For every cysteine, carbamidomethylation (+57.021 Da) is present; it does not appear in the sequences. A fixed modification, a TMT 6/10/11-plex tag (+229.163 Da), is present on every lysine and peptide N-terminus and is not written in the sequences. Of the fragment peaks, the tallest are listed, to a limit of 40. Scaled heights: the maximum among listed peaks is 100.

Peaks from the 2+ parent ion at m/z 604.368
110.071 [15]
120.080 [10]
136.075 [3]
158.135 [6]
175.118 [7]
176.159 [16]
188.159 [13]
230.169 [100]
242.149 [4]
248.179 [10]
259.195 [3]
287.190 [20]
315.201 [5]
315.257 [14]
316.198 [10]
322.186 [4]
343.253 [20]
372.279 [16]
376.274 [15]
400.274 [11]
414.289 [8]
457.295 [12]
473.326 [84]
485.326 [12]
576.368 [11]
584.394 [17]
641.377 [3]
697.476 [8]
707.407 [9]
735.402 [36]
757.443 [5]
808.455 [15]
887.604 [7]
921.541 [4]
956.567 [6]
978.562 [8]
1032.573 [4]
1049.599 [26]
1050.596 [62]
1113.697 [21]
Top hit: GIGFMPK
Probability correct: 95%
Modifications: only the fixed ones | Monoisotopic mass: 1206.7200 Da | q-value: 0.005 | From protein: Coronin (NEMVEDRAFT_v1g12130, A7SAI2) | Position in protein: 313-319 | Order not fixed by the main ion series: F4-M5
Ions assigned:
y1 376.274
y2 473.326
y5 808.455
y6 921.541
b1 287.190
b2 400.274
b3 457.295
b5 735.402
a1 259.195
a2 372.279
a5 707.407
imm. F 120.080
intact tag 230.169

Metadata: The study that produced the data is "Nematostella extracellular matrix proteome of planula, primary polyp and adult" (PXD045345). Organism: Nematostella vectensis. The study defines the extracellular matrix proteome (matrisome) of the sea anemone Nematostella vectensis and how it changes across life stages. Decellularized mesoglea from planula larvae (3 dpf), primary polyps (10 dpf) and adults was analysed in biological triplicates by TMT9plex quantitative proteomics with high pH fractionation. Recorded for this sample: material: decellularized mesoglea (extracellular matrix). Digestion protease: trypsin. Spectra from Q Exactive.